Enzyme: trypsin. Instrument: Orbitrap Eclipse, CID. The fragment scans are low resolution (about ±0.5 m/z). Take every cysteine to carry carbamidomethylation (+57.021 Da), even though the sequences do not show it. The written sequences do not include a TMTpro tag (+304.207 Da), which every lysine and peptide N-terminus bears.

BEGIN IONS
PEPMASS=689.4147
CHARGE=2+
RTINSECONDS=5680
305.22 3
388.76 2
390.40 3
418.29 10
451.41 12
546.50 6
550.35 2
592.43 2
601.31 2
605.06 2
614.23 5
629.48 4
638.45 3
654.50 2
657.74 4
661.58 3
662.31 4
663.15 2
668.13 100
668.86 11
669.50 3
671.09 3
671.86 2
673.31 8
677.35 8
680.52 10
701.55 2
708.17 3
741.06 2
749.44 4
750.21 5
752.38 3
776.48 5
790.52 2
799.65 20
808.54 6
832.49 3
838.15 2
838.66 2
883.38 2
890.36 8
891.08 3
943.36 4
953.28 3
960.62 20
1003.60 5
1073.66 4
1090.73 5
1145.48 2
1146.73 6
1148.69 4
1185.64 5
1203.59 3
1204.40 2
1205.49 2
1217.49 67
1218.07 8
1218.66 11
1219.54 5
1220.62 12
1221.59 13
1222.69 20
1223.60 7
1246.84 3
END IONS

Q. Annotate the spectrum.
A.
- 960.62: y8
- 680.52: precursor-H2O^2+
- 418.29: b1
- 677.35: b3
- 546.50: b2
- 776.48: b4
- 1003.60: b6
- 1185.64: b8-H2O
- 1090.73: b7
- 1073.66: b7-NH3
- 832.49: y7
- 390.40: a1
- 1203.59: b8
- 701.55: y6
- 1204.40: b8 M+1

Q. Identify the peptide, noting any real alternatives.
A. LQMVNISLR (99%)